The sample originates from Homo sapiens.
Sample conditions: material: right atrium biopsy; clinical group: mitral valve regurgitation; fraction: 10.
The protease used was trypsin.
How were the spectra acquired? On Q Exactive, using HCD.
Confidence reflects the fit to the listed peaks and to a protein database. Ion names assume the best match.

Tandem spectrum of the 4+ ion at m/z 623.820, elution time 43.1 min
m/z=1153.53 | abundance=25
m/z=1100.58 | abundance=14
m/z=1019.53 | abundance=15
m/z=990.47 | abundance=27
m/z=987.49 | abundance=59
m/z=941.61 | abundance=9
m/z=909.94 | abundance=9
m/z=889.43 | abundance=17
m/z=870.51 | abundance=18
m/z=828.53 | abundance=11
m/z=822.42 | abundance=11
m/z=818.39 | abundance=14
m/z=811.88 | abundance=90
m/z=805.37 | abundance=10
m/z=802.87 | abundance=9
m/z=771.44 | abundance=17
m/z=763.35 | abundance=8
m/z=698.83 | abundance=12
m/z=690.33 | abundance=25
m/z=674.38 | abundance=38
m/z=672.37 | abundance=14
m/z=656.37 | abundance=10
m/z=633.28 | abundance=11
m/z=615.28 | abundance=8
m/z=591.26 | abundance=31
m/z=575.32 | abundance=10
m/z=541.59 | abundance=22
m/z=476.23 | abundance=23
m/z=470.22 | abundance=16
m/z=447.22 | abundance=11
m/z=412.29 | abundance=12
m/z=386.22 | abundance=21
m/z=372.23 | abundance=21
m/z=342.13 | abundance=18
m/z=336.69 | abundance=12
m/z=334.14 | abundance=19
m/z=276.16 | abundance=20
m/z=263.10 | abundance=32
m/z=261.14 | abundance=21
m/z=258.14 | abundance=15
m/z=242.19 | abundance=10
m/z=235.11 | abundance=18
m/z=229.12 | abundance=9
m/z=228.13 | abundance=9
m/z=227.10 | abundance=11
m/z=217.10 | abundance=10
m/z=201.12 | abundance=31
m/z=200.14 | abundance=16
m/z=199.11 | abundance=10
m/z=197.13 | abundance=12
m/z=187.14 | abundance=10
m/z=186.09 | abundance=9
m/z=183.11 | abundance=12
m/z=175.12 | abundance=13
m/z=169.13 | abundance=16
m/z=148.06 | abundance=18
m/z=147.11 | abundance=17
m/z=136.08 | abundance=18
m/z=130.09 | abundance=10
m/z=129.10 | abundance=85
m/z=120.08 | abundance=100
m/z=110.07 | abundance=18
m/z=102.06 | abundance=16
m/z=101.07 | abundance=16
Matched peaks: 101.07 is immonium Q | 102.06 is immonium E | 120.08 is immonium F | 129.10 is y_1-H2O | 130.09 is y_1-NH3 | 136.08 is immonium Y | 147.11 is y_1 | 169.13 is int(VP-CO) | 197.13 is int(VP) | 199.11 is int(PE-CO) | 200.14 is int(QV-CO) | 227.10 is int(PE) | 228.13 is int(QV) | 235.11 is a_2 | 242.19 is int(LK) | 258.14 is y_2-H2O | 263.10 is b_2 | 276.16 is y_2 | 334.14 is b_3 | 342.13 is int(PED) | 386.22 is b_7²⁺ | 412.29 is int(ALKV) | 447.22 is b_4 | 470.22 is int(PEDK) | 476.23 is y_4 | 541.59 is y_14³⁺ | 575.32 is b_5 | 591.26 is y_5 | 633.28 is int(PEDKY) | 656.37 is b_6-H2O | 674.38 is b_6 | 690.33 is y_6 | 698.83 is y_12²⁺ | 763.35 is y_13²⁺ | 771.44 is b_7 | 802.87 is y_14-H2O²⁺ | 811.88 is y_14²⁺ | 818.39 is y_7 | 870.51 is b_8 | 889.43 is y_8 | 909.94 is y_16²⁺ | 990.47 is y_9 | 1153.53 is y_10
Match: FN[+0.9840]ALKVPVPEDKYTAQVDAEEK (confidence 0.98)
Modifications: deamidation on N2
Formula: C112H174N26O38
Share of listed intensity explained: 74%
Backbone bonds with an ion: 18 of 21
Precursor neutral mass: 2491.251 Da
Stretches of unproven order: F1-N2, D11-K12, A19-E20